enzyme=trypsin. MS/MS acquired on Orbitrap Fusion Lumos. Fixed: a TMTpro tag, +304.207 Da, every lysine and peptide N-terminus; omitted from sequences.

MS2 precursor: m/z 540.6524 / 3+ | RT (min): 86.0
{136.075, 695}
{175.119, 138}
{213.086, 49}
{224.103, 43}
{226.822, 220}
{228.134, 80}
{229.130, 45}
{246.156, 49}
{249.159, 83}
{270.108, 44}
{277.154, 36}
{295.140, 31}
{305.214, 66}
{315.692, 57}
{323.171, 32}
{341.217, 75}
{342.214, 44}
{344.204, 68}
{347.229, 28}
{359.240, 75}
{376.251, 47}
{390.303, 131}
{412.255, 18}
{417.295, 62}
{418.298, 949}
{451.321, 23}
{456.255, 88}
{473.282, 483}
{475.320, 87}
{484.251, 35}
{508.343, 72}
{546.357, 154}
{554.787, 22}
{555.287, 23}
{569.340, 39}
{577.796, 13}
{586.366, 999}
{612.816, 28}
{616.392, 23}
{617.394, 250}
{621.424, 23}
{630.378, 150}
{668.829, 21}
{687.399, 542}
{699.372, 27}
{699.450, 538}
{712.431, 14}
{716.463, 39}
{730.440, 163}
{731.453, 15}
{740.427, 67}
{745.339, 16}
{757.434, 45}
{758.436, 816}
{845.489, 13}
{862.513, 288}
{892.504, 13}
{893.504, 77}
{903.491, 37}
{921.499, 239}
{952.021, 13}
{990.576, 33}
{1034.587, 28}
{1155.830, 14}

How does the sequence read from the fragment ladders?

Since the precursor at m/z 540.6524 has charge 3+, its neutral mass is 1618.935 Da.

Series: y; read from: C-terminus; start: water plus a proton (19.018):
y1 175.119: +156.101 = R
y2 246.156: +71.037 = A
y3 359.240: +113.084 = L/I
y4 473.282: +114.042 = N
y5 586.366: +113.084 = L/I
y6 699.450: +113.084 = L/I
y7 862.513: +163.063 = Y
y ion 990.576: +128.063 = tentatively Q, or A + G, order unknown
Intact peptide (MH+) less the final y ion: 629.37 = residues not identified by this step

b ladder from the N-terminus, baseline proton = 1.007:
b1 418.298: +417.291 = L/I with the terminal +304.21
b3 630.378: +212.080 = tentatively D + P, order unknown
b4 687.399: +57.021 = G
b5 758.436: +71.037 = A
b6 921.499: +163.063 = Y
b7 1034.587: +113.088 = L/I

That gives L[212.080]GAYLLNLAR; these steps do not settle the rest. I and L are not distinguished.

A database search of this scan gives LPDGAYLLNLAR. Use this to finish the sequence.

The gap of 212.080 is PD, calculated 212.080.
Peptide mass: 1618.937 Da (calculated).

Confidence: near certain, 99%
Peak identities: 136.08 is imm. Y, 175.12 is y1, 213.09 is int PD, 228.13 is int LN, 229.13 is y2-NH3, 246.16 is y2, 249.16 is int YL-CO, 270.11 is int PDG, 277.15 is int YL, 305.21 is cleaved tag, 341.22 is int LLN, 342.21 is y3-NH3, 359.24 is y3, 390.30 is a1, 412.26 is int LNLA, 418.30 is b1, 456.26 is y4-NH3, 473.28 is y4, 569.34 is y5-NH3, 586.37 is y5, 630.38 is b3, 687.40 is b4, 699.45 is y6, 730.44 is a5, 740.43 is b5-H2O, 758.44 is b5, 845.49 is y7-NH3, 862.51 is y7, 893.50 is a6, 903.49 is b6-H2O, 921.50 is b6, 990.58 is y9, 1034.59 is b7